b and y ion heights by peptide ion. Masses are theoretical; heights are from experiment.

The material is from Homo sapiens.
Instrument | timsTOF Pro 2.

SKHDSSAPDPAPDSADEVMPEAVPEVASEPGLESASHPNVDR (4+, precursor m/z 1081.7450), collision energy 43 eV
290.146 / 59 <y2>; 369.188 / 100 <y6^2+>; 600.310 / 48 <y5>; 653.289 / 62 <b13^2+>; 713.321 / 88 <b7>; 737.369 / 31 <y6>; 789.837 / 93 <b16^2+>; 810.374 / 48 <b8>; 824.401 / 52 <y7>; 854.358 / 68 <b17^2+>;
903.892 / 87 <b18^2+>; 925.401 / 96 <b9>; 969.413 / 84 <b19^2+>; 995.977 / 72 <y19^2+>; 1082.460 / 63 <b21^2+>; 1093.491 / 42 <b11>; 1117.979 / 33 <b22^2+>; 1167.513 / 97 <b23^2+>; 1190.544 / 54 <b12>; 1194.077 / 56 <y23^2+>;
1259.598 / 94 <y24^2+>; 1309.132 / 66 <y25^2+>; 1378.671 / 56 <y13>; 1466.685 / 45 <y28^2+>; 1594.746 / 36 <y15>

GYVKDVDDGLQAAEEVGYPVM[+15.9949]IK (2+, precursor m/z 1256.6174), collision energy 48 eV
563.282 / 50 <b5>; 603.353 / 59 <y5>; 823.438 / 23 <y7>; 892.405 / 100 <b8>; 1062.510 / 28 <b10>

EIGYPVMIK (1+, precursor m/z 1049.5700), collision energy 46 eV
490.306 / 97 <y4>; 587.359 / 100 <y5>; 659.340 / 41 <b6>; 750.422 / 48 <y6>; 790.380 / 71 <b7>; 807.443 / 33 <y7>; 903.464 / 45 <b8>

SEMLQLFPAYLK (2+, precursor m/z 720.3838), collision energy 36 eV
260.197 / 71 <y2>; 348.122 / 100 <b3>; 423.260 / 38 <y3>; 461.206 / 42 <b4>; 494.297 / 58 <y4>; 589.265 / 57 <b5>; 591.350 / 67 <y5>; 702.349 / 60 <b6>; 738.419 / 35 <y6>; 851.503 / 43 <y7>;
979.561 / 39 <y8>; 1092.645 / 33 <y9>

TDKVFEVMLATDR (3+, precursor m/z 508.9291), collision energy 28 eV
290.146 / 44 <y2>; 391.194 / 66 <y3>; 410.216 / 59 <b7^2+>; 444.245 / 47 <b4>; 462.231 / 100 <y4>; 575.315 / 48 <y5>; 591.314 / 44 <b5>; 618.321 / 26 <b11^2+>; 706.355 / 47 <y6>; 720.356 / 48 <b6>;
819.425 / 30 <b7>; 950.465 / 27 <b8>

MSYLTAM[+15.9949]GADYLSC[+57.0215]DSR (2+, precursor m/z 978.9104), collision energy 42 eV
262.151 / 68 <y2>; 382.143 / 66 <b3>; 495.227 / 45 <b4>; 537.209 / 11 <y4>; 596.275 / 38 <b5>; 624.241 / 100 <y5>; 667.312 / 68 <b6>; 737.325 / 42 <y6>; 814.347 / 65 <b7>; 900.388 / 72 <y7>;
942.406 / 47 <b9>; 1015.415 / 37 <y8>; 1057.433 / 29 <b10>; 1086.452 / 53 <y9>; 1143.474 / 45 <y10>; 1290.509 / 27 <y11>; 1462.594 / 49 <y13>

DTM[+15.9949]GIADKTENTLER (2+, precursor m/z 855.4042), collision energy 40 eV
534.223 / 93 <b5>; 848.382 / 78 <b8>; 862.427 / 100 <y7>; 949.430 / 74 <b9>; 990.521 / 88 <y8>; 1105.548 / 39 <y9>; 1176.585 / 74 <y10>